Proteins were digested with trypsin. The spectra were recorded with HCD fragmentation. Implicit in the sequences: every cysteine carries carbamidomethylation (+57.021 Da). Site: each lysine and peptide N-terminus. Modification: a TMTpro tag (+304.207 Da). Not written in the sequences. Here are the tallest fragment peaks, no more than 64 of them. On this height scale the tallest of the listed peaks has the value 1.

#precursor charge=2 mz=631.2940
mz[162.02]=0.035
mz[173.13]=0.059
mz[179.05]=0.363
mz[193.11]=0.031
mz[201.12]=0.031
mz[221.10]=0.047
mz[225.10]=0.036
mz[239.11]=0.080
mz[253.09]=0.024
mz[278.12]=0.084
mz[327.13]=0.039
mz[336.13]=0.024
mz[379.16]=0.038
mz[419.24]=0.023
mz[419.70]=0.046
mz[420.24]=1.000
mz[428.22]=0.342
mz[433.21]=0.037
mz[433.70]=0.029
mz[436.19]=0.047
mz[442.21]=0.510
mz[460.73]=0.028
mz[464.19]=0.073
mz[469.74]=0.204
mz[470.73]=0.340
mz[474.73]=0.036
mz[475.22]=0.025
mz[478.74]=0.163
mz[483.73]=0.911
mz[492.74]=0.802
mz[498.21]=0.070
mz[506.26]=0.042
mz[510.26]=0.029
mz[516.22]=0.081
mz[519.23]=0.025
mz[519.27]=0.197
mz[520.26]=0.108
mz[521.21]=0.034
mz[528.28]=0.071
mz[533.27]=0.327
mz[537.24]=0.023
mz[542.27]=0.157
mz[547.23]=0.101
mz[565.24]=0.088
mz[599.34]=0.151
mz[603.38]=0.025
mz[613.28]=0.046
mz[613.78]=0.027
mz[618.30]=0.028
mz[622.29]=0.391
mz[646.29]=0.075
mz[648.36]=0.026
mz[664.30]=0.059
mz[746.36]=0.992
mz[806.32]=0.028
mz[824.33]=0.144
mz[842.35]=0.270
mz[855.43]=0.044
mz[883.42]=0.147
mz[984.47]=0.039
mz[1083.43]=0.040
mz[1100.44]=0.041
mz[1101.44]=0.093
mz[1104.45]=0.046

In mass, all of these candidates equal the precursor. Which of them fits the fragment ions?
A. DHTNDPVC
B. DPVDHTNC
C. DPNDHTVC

DPNDHTVC, listed as C. Matching the b and y ions to the spectrum gives 7 for A, 4 for B and 12 for C.

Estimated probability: 95%
Assignments: 179.05 is y1, 278.12 is y2, 379.16 is y3, 516.22 is y4, 842.35 is y7, 420.24 is b1, 746.36 is b4, 883.42 is b5, 442.21 is b5^2, 984.47 is b6, 492.74 is b6^2, 542.27 is b7^2, 498.21 is y4-H2O, 824.33 is y7-H2O, 433.21 is b5-H2O^2, 433.70 is b5-NH3^2, 483.73 is b6-H2O^2, 533.27 is b7-H2O^2, 855.43 is a5, 622.29 is precursor-H2O^2, 173.13 is TV-CO internal, 201.12 is TV internal, 221.10 is HT-H2O internal, 225.10 is DH-CO internal, 239.11 is HT internal, 253.09 is DH internal, 327.13 is PND internal, 464.19 is PNDH internal, 565.24 is PNDHT internal, 664.30 is PNDHTV internal